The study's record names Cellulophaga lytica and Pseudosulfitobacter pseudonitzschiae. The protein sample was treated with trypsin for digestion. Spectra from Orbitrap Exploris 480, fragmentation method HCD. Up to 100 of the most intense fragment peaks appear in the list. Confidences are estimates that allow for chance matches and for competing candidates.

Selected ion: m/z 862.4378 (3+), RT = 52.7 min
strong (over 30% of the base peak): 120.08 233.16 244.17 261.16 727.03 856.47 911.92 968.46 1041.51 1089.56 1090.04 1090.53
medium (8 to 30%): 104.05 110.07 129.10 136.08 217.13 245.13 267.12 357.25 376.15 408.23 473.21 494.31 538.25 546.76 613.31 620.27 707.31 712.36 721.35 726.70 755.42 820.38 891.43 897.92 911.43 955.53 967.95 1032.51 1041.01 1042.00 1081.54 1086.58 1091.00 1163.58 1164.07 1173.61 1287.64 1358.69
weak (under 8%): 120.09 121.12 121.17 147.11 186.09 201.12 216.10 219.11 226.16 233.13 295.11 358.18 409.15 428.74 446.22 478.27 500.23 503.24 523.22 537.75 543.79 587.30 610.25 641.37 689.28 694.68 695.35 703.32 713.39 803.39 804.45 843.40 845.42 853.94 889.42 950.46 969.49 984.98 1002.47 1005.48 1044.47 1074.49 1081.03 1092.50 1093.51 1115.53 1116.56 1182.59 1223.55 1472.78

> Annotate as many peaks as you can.
ion	m/z
y1 +K	147.11
y2 +P	244.17
y3 +L	357.25
y4 +H	494.31
y5 +F	641.37
y6 +N	755.42
y7 +T	856.47
y7++	428.74
y8 +V	955.53
y8++	478.27
y9 +M	1086.58
y9++	543.79
y10 +S	1173.61
y11 +N	1287.64
y12 +A	1358.69
y18++	1041.01
y19+++ +P	726.70
b2 +FI	261.16
b3 +F	408.23
y1-H2O	129.10
y2-H2O	226.16
y18-NH3++	1032.51
y19-NH3++	1081.03
a2	233.16
PPY internal	358.18
PYD internal	376.15
PPYD internal	473.21
TNFH internal	500.23
PYDF internal	523.22
PYDFS internal	610.25
PPYDF internal	620.27
PPYDFS internal	707.31
M immonium	104.05
H immonium	110.07
F immonium	120.08
Y immonium	136.08
y19-NH3++ M+1	1081.54

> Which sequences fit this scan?
  FIFPPYDFSIANSMVTNFHLPK	almost certain, 99%